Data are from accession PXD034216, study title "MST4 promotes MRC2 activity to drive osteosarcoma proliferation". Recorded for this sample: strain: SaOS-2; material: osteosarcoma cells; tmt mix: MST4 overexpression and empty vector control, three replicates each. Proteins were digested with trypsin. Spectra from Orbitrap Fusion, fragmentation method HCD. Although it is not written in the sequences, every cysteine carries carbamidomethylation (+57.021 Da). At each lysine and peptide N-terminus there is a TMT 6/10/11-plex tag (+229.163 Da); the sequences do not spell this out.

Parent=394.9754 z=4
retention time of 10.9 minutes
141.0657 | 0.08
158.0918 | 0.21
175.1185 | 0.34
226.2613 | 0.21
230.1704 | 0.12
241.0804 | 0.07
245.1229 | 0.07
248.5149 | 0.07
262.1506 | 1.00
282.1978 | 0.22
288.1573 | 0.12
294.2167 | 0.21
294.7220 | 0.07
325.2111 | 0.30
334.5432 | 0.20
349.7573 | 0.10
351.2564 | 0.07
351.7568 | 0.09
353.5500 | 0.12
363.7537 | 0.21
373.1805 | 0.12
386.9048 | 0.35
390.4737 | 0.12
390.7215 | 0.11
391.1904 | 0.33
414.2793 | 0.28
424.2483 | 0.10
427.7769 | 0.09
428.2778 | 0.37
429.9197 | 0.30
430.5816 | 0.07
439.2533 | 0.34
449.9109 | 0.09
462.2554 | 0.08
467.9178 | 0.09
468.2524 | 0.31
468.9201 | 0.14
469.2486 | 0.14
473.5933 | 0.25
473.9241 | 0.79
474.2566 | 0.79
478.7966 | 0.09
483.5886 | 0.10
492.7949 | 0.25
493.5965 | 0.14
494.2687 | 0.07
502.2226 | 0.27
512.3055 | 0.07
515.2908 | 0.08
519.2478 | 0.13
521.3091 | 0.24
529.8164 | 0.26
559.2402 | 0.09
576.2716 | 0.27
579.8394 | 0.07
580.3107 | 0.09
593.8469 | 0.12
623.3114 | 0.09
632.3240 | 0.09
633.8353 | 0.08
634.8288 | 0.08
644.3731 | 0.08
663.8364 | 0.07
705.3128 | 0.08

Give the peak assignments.
262.1506 y2
428.2778 b3-17(2+)
175.1185 y1
439.2533 b7(3+)
391.1904 y3
468.2524 b8(3+)
576.2716 y5
502.2226 y4-17
529.8164 b5(2+)
492.7949 b4-17(2+)
521.3091 b5-17(2+)
294.2167 b1(2+)
363.7537 b2-17(2+)
158.0918 y1-17
334.5432 b4(3+)
519.2478 y4
353.5500 b5(3+)
593.8469 b6(2+)
390.4737 p-18(4+)
230.1704 cleaved tag
373.1805 y3-18
390.7215 p-17(4+)
559.2402 y5-17
427.7769 b3-18(2+)
705.3128 y6
248.5149 b2(3+)
245.1229 y2-17

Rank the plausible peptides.
KREEGQESR 99%

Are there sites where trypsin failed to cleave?
2, on the C-terminal side of K1 and R2.

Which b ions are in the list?
b1, b2, b4, b5, b6, b7 and b8.

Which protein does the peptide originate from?
RNA-binding protein 6 (RBM6, P78332), residues 606 to 614.

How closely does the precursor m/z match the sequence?
m/z calculated: 394.9756. Resulting error: -0.6 ppm.